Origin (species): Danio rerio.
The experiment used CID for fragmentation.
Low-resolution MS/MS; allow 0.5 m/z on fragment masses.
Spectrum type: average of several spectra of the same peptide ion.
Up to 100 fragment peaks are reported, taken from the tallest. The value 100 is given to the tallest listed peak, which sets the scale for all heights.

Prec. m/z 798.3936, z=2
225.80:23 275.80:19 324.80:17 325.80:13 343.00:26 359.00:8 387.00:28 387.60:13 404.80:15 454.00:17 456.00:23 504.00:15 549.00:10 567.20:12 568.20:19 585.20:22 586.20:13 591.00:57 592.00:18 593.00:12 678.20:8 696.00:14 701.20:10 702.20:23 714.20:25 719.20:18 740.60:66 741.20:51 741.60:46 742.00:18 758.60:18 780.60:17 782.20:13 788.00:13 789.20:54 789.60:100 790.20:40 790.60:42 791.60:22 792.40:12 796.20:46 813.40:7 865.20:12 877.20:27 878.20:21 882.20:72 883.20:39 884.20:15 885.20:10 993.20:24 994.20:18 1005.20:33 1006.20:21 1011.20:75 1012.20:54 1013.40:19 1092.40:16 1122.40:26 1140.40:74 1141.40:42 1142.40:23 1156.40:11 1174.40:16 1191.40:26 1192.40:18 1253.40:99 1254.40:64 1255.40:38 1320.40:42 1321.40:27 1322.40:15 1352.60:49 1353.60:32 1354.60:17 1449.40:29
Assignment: DKVLEEYQSVEEK
Probability correct: 99%
Modified residues: none; Theoretical neutral mass: 1594.7726 Da; Explained intensity: 67%
Peaks accounted for: prec-H2O++ (789.60), y10+ (1253.40), y8+ (1011.20), y9+ (1140.40), y7+ (882.20), y12++ (740.60), y10+ 13C (1254.40), y5+ (591.00), y8+ 13C (1012.20), y11+ (1352.60), y9+ 13C (1141.40), b11+ (1320.40), y7+ 13C (883.20), b8+ (1005.20), y11+ 13C (1353.60), b12+ (1449.40), y3-H2O+ (387.00), b7+ (877.20), b11+ 13C (1321.40), b10+ (1191.40), b3+ (343.00), b6+ (714.20), y8-H2O+ (993.20), b2-H2O+ (225.80), y6-NH3+ (702.20), b4+ (456.00), b5+ (585.20), b8+ 13C (1006.20), y2+ (275.80), b5-NH3+ (568.20), y6+ (719.20), y8-H2O+ 13C (994.20), b10+ 13C (1192.40), y5+ 13C (592.00), b9+ (1092.40), b10-NH3+ (1174.40), y4+ (504.00), y3+ (404.80), b6-H2O+ (696.00), b5-H2O+ (567.20), y7-NH3+ (865.20), y6-H2O+ (701.20)